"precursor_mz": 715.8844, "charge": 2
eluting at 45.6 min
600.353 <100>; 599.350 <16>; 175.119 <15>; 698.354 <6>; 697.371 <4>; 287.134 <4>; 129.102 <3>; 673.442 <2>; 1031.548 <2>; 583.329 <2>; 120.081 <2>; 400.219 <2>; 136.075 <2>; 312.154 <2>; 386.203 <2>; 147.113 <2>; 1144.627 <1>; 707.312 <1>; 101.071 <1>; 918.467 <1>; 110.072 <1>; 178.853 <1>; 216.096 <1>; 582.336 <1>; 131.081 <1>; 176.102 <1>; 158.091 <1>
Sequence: [Carbamidomethyl]-TQILAASYELHK (prob. 40%)
Measured neutral mass: 1429.754 Da
Ions assigned:
600.353 <100> <n/a>; 599.350 <16> <n/a>; 175.119 <15> <n/a>; 698.354 <6> <n/a>; 697.371 <4> <n/a>; 287.134 <4> <b2>; 129.102 <3> <y1-H2O>; 673.442 <2> <n/a>; 1031.548 <2> <y9>; 583.329 <2> <n/a>; 120.081 <2> <n/a>; 400.219 <2> <b3>; 136.075 <2> <imm(Y)>; 312.154 <2> <n/a>; 386.203 <2> <n/a>; 147.113 <2> <y1>; 1144.627 <1> <y10>; 707.312 <1> <n/a>; 101.071 <1> <imm(Q)>; 918.467 <1> <y8>; 110.072 <1> <imm(H)>; 178.853 <1> <n/a>; 216.096 <1> <n/a>; 582.336 <1> <n/a>; 131.081 <1> <a1>; 176.102 <1> <n/a>; 158.091 <1> <n/a>

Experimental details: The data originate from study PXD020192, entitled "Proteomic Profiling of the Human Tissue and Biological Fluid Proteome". The sample under study is from Homo sapiens. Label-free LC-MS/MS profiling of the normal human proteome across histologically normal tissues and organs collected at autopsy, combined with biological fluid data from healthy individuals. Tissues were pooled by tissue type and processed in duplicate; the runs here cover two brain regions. Experimental condition: material: frontal cortex; clinical group: normal. Protease for the digest: trypsin. Note that the data were acquired on Q Exactive HF with HCD fragmentation.